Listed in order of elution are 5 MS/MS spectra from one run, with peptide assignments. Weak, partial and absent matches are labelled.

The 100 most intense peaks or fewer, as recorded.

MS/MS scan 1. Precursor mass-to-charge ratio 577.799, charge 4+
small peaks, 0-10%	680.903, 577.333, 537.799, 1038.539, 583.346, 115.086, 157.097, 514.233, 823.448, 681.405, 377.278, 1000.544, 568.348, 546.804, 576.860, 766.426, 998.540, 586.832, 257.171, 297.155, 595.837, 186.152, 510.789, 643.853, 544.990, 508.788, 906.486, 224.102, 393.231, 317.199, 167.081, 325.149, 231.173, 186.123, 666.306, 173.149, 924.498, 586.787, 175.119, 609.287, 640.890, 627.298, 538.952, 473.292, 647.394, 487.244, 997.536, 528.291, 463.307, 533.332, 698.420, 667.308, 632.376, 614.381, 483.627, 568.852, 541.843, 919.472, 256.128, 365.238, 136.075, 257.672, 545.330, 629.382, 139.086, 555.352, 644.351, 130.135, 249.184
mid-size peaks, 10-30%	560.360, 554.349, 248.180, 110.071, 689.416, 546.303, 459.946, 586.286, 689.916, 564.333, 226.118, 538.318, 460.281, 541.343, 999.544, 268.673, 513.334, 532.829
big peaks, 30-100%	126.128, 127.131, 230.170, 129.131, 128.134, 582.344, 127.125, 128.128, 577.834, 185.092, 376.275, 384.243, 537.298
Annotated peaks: 376.275 is y1 +K[TMT6plex], 463.307 is y2 +S, 560.360 is y3 +P, 647.394 is y4 +S, 586.286 is y9++, 384.243 is b2 +[TMT6plex]-PG, 582.344 is b4 +PT, 766.426 is b6 +PS, 823.448 is b7 +G, 924.498 is b8 +T, 1038.539 is b9 +N, 629.382 is y4-H2O, 508.788 is y8-H3PO4++, 537.298 is y9-H3PO4++, 586.832 is y10-H3PO4++, 643.853 is y11-H3PO4++, 564.333 is b4-H2O, 906.486 is b8-H2O, 554.349 is a4, 256.128 is int. GPT, 230.170 is whole tag, 126.128 is tag reporter, 127.125 is tag reporter, 127.131 is tag reporter, 128.128 is tag reporter, 128.134 is tag reporter, 129.131 is tag reporter, 130.135 is tag reporter, 231.173 is whole tag M+1, 377.278 is y1 M+1, 537.799 is y9-H3PO4++ M+1, 555.352 is a4 M+1, 583.346 is b4 M+1, 586.787 is y9++ M+1, 644.351 is y11-H3PO4++ M+1
Match: [TMT6plex]-PGPTPSGTNVGS[Phospho]SGRSPSK[TMT6plex], probability 45% or [TMT6plex]-PGPTPSGTNVGSS[Phospho]GRSPSK[TMT6plex], probability 25% or [TMT6plex]-PGPTPSGTNVGSSGRS[Phospho]PSK[TMT6plex], probability 25%
The site of the modification is ambiguous.

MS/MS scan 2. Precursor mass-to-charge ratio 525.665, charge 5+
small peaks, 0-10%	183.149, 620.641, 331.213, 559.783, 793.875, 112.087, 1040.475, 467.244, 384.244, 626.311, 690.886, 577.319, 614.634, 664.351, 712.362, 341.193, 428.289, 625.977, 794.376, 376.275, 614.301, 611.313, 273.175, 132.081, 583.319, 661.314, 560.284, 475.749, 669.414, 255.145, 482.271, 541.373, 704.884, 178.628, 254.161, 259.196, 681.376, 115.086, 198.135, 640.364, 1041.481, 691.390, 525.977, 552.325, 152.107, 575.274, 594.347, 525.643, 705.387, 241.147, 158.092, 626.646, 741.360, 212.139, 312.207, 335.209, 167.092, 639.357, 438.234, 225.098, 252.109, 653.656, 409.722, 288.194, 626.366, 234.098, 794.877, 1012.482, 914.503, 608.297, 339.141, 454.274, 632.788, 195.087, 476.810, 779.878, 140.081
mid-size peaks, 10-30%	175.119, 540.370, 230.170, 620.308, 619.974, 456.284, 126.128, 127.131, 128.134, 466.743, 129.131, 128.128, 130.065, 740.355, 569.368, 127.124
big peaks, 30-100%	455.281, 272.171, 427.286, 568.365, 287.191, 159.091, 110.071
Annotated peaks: 175.119 is y1 +R, 272.171 is y2 +P, 287.191 is b1 +[TMT6plex]-G, 384.244 is b2 +P, 455.281 is b3 +A, 568.365 is b4 +L, 669.414 is b5 +T, 640.364 is b10++, 704.884 is b11++ +E, 158.092 is y1-NH3, 254.161 is y2-H2O, 255.145 is y2-NH3, 341.193 is y3-H3PO4, 594.347 is y5-H3PO4, 681.376 is y6-H3PO4, 409.722 is y7-H3PO4++, 438.234 is y8-H3PO4++, 466.743 is y9-H3PO4++, 559.783 is y10-H3PO4++, 259.196 is a1, 427.286 is a3, 540.370 is a4, 167.092 is int. GH-CO, 195.087 is int. GH, 225.098 is int. HS, 252.109 is int. GGH, 339.141 is int. GGHS, 482.271 is int. PIRD, 611.313 is int. PIRDE, 740.355 is int. PIRDEE, 110.071 is Imm-H, 112.087 is Imm-R-NH3, 159.091 is Imm-W, 230.170 is whole tag, 126.128 is tag reporter, 127.124 is tag reporter, 127.131 is tag reporter, 128.128 is tag reporter, 128.134 is tag reporter, 129.131 is tag reporter, 273.175 is y2 M+1, 288.194 is b1 M+1, 428.289 is a3 M+1, 456.284 is b3 M+1, 467.244 is y9-H3PO4++ M+1, 541.373 is a4 M+1, 560.284 is y10-H3PO4++ M+1, 569.368 is b4 M+1, 705.387 is b11++ M+1, 741.360 is int. PIRDEE M+1
Match: [TMT6plex]-GPALTPIRDEEWGGHSPRS[Phospho]PR, probability 95% or [TMT6plex]-GPALTPIRDEEWGGHS[Phospho]PRSPR, probability 5%
The site of the modification is ambiguous.

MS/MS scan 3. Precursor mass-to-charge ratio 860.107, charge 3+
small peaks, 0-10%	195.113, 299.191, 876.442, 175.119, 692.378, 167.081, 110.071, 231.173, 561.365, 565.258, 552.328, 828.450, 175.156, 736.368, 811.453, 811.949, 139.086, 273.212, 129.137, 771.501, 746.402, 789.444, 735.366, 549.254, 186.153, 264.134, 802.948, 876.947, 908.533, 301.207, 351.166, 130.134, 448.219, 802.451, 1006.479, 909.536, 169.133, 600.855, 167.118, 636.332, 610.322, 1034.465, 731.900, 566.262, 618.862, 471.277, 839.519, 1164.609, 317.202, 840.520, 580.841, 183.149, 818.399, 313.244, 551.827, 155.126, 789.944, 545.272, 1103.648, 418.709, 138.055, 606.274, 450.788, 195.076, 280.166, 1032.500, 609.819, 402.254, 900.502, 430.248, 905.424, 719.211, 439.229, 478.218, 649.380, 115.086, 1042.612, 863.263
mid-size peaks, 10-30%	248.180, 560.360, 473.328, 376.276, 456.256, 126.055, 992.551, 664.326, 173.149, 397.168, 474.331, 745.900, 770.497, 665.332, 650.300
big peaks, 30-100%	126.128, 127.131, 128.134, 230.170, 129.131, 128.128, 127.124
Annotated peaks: 376.276 is y1 +K[TMT6plex], 560.360 is y3 +PS, 770.497 is y5 +PL, 609.819 is y9++, 397.168 is b1 +[TMT6plex]-S[Phospho], 565.258 is b3 +PA, 664.326 is b4 +V, 735.366 is b5 +A, 839.519 is y6-H3PO4, 818.399 is b6-H2O, 905.424 is b7-H2O, 1006.479 is b8-H2O, 636.332 is a4, 230.170 is whole tag, 126.128 is tag reporter, 127.124 is tag reporter, 127.131 is tag reporter, 128.128 is tag reporter, 128.134 is tag reporter, 129.131 is tag reporter, 129.137 is tag reporter, 130.134 is tag reporter, 231.173 is whole tag M+1, 561.365 is y3 M+1, 566.262 is b3 M+1, 610.322 is y9++ M+1, 665.332 is b4 M+1, 771.501 is y5 M+1, 840.520 is y6-H3PO4 M+1
Match: [TMT6plex]-S[Phospho]PAVATSTAAPPPPSS[Phospho]PLPSK[TMT6plex], probability 75% or [TMT6plex]-S[Phospho]PAVATS[Phospho]TAAPPPPSSPLPSK[TMT6plex], probability 10% or [TMT6plex]-S[Phospho]PAVAT[Phospho]STAAPPPPSSPLPSK[TMT6plex], probability 5%
The site of the modification is ambiguous.

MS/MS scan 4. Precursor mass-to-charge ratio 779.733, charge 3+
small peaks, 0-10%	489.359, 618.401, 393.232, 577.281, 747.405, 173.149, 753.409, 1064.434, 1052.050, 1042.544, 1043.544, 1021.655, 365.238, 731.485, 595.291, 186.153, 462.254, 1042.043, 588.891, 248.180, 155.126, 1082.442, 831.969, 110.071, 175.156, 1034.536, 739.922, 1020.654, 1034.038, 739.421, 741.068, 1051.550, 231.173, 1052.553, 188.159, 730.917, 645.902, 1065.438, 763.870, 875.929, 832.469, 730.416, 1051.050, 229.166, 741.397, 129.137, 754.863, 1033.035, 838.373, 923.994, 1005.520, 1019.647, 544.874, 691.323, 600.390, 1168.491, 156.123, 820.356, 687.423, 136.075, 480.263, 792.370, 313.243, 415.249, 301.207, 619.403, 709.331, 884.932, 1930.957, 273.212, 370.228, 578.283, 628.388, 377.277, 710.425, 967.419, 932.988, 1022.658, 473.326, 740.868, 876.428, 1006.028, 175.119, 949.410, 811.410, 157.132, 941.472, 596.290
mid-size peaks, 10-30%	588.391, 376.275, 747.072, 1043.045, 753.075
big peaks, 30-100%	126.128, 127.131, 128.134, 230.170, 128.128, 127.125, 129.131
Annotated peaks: 376.275 is y1 +K[TMT6plex], 489.359 is y2 +L, 618.401 is y3 +E, 731.485 is y4 +I, 544.874 is y5++ +K[TMT6plex], 588.391 is y6++ +S, 645.902 is y7++ +D, 710.425 is y8++ +E, 831.969 is y10++ +NE, 393.232 is b1 +[TMT6plex]-Y, 600.390 is y3-H2O, 923.994 is y12-H3PO4++, 462.254 is b2-H3PO4, 577.281 is b3-H3PO4, 691.323 is b4-H3PO4, 949.410 is b6-H3PO4, 1064.434 is b7-H3PO4, 754.863 is b9-H3PO4++, 811.410 is b10-H3PO4++, 875.929 is b11-H3PO4++, 365.238 is a1, 747.072 is p-H3PO4+++, 687.423 is int. SK[TMT6plex]IE, 136.075 is Imm-Y, 230.170 is whole tag, 126.128 is tag reporter, 127.125 is tag reporter, 127.131 is tag reporter, 128.128 is tag reporter, 128.134 is tag reporter, 129.131 is tag reporter, 129.137 is tag reporter, 231.173 is whole tag M+1, 377.277 is y1 M+1, 578.283 is b3-H3PO4 M+1, 588.891 is y6++ M+1, 619.403 is y3 M+1, 747.405 is p-H3PO4+++ M+1, 832.469 is y10++ M+1, 876.428 is b11-H3PO4++ M+1, 1065.438 is b7-H3PO4 M+1
Match: [TMT6plex]-YS[Phospho]DNEEDSK[TMT6plex]IELK[TMT6plex], probability 85% or [TMT6plex]-YSDNEEDS[Phospho]K[TMT6plex]IELK[TMT6plex], probability 15%
The site of the modification is ambiguous.

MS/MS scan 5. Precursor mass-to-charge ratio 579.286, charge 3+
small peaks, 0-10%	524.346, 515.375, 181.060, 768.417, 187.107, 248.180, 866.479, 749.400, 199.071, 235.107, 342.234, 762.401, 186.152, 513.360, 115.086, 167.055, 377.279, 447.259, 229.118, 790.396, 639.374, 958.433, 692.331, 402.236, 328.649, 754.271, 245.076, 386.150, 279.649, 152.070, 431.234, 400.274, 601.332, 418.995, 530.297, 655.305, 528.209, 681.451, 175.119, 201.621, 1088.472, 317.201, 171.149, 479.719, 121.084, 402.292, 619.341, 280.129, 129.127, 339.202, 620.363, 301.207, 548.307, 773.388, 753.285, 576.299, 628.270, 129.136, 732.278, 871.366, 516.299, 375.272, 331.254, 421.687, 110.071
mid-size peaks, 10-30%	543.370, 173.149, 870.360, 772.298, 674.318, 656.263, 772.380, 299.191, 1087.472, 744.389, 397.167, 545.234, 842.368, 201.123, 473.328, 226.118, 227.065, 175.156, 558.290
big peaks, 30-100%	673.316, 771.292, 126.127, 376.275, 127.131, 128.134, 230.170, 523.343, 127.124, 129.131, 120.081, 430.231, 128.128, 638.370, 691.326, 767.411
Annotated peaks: 376.275 is y1 +K[TMT6plex], 523.343 is y2 +F, 638.370 is y3 +D, 767.411 is y4 +E, 866.479 is y5 +V, 397.167 is b1 +[TMT6plex]-S[Phospho], 528.209 is b2 +M, 656.263 is b3 +Q, 771.292 is b4 +D, 870.360 is b5 +V, 620.363 is y3-H2O, 749.400 is y4-H2O, 430.231 is b2-H3PO4, 558.290 is b3-H3PO4, 673.316 is b4-H3PO4, 753.285 is b4-H2O, 754.271 is b4-NH3, 772.380 is b5-H3PO4, 628.270 is a3, 842.368 is a5, 201.123 is int. VE-CO, 227.065 is int. ED-H2O, 229.118 is int. VE, 245.076 is int. ED, 120.081 is Imm-F, 230.170 is whole tag, 126.127 is tag reporter, 127.124 is tag reporter, 127.131 is tag reporter, 128.128 is tag reporter, 128.134 is tag reporter, 129.127 is tag reporter, 129.131 is tag reporter, 129.136 is tag reporter, 121.084 is Imm-F M+1, 377.279 is y1 M+1, 431.234 is b2-H3PO4 M+1, 524.346 is y2 M+1, 639.374 is y3 M+1, 674.318 is b4-H3PO4 M+1, 768.417 is y4 M+1, 772.298 is b4 M+1, 773.388 is b5-H3PO4 M+1, 871.366 is b5 M+1
Match: [TMT6plex]-S[Phospho]MQDVVEDFK[TMT6plex], probability 99%

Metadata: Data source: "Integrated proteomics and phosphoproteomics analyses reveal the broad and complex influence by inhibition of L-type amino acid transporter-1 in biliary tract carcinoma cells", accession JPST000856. The sample originates from Homo sapiens. Sample conditions: strain: HuCCT1; material: biliary tract cancer cells; extract: IMAC phosphopeptide enrichment. Digestion protease: trypsin. The experiment used Q Exactive as its mass spectrometer.